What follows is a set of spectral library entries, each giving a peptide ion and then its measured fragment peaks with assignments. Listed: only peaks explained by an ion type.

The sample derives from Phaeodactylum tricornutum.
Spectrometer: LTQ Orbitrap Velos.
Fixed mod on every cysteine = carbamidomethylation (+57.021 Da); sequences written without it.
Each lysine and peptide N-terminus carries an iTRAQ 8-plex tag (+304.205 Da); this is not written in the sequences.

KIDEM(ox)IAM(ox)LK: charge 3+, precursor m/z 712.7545
305.215 11 whole tag
369.259 17 b1^2
425.800 10 b2^2
451.315 42 y1
483.313 41 b3^2
547.833 22 b4^2
564.401 16 y2
621.352 34 b5^2
647.438 14 y3-CH4SO
677.895 20 b6^2
691.421 100 precursor-CH4SO^3
706.750 6 precursor-H2O^3
718.476 13 y4-CH4SO
737.516 5 b1
782.474 13 y4
786.931 8 b8^2
1335.734 5 y9-CH4SO
Reliability: 0.99

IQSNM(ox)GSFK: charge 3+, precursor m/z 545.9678
101.070 8 immonium Q
202.082 10 int(SN)
205.064 12 int(M(ox)G)
262.084 6 int(NM(ox))
299.694 7 y2^2
305.214 16 whole tag
349.118 6 int(SNM(ox))
390.297 8 a1
418.293 83 b1
436.233 6 y5-H2O^2
451.314 100 y1
518.360 10 a2
524.636 17 precursor-CH4SO^3
598.382 90 y2
615.371 12 b3-H2O
633.382 17 b3
685.414 29 y3
724.425 13 y4-H2O
730.393 8 b4-NH3
742.436 69 y4
747.426 49 b4
889.475 8 y5
894.469 6 b5
Reliability: 0.99

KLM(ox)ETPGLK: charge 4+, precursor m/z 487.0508
155.081 22 int(PG)
268.165 7 int(PGL)
277.085 8 int(M(ox)E)
305.214 15 whole tag
359.740 53 y4^2
369.259 67 b1^2
425.800 76 b2^2
451.315 100 y1
499.315 35 b3^2
563.838 49 b4^2
564.398 22 y2
605.355 23 b5-H2O^2
614.361 42 b5^2
621.421 42 y3
691.398 49 b7^2
718.473 80 y4
Reliability: 0.99